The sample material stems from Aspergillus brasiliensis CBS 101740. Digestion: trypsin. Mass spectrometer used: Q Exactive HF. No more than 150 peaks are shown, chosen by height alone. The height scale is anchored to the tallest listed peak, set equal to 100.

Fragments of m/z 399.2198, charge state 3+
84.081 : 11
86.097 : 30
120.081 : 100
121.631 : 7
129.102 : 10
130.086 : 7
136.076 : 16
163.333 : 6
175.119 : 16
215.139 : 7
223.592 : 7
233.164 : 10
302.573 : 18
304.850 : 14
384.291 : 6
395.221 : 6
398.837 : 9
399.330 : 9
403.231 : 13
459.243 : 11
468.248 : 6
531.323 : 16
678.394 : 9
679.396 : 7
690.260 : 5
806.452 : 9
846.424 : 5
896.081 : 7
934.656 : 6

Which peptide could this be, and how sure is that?
FLEQFKLDR, high, 99%

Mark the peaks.
175.12 [y1] | 403.23 [y3] | 531.32 [y4] | 678.39 [y5] | 806.45 [y6] | 468.25 [y7(2+)] | 395.22 [y6-NH3(2+)] | 459.24 [y7-H2O(2+)] | 233.16 [a2] | 84.08 [K-NH3 immonium] | 86.10 [L/I immonium] | 120.08 [F immonium] | 679.40 [y5 13C]

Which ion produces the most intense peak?
For m/z 120.081, the assignment is F immonium: the immonium ion of phenylalanine.

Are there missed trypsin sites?
The count is 1, after K6.

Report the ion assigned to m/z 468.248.
m/z 468.248 = y7(2+); the last 7 residues (EQFKLDR), charge 2+.

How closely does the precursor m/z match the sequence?
Compared with the calculated m/z (399.2205), the error amounts to -1.8 ppm.